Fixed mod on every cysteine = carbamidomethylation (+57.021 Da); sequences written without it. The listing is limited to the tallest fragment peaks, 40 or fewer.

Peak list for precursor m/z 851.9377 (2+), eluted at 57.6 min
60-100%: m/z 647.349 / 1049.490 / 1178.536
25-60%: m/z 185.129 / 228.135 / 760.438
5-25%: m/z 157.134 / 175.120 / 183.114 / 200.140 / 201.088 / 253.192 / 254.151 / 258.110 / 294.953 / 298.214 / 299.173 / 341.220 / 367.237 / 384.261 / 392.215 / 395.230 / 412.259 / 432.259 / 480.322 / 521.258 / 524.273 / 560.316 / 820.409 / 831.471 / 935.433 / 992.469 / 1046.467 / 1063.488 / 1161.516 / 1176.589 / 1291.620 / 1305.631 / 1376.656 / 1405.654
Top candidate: IALNLEGCALSQ[Deamidated]GSLR
How sure: good, 90%
Alternatives: n/a
Mods: deamidation on Q12 | Elemental formula: C71H123N21O25S | Theoretical neutral mass: 1701.8720 Da | Precursor error: -6.5 ppm | Explained intensity: 55% | Bonds covered: 8 of 15 | Organism: Homo sapiens | Residues the ladder does not order: I1-A2, C8-Q12, G13-L15
Peak labels: 175.120 = y1; 432.259 = y4; 992.469 = y9; 1049.490 = y10; 1178.536 = y11; 1291.620 = y12; 1405.654 = y13; 185.129 = b2; 298.214 = b3; 412.259 = b4; 1161.516 = y11-NH3; 395.230 = b4-NH3; 157.134 = a2; 384.261 = a4; 200.140 = int(LN-CO); 228.135 = int(LN); 299.173 = int(ALN); 341.220 = int(LNL)

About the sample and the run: Taxon: Homo sapiens. Proteolysis was carried out with trypsin. Fragmentation type: HCD.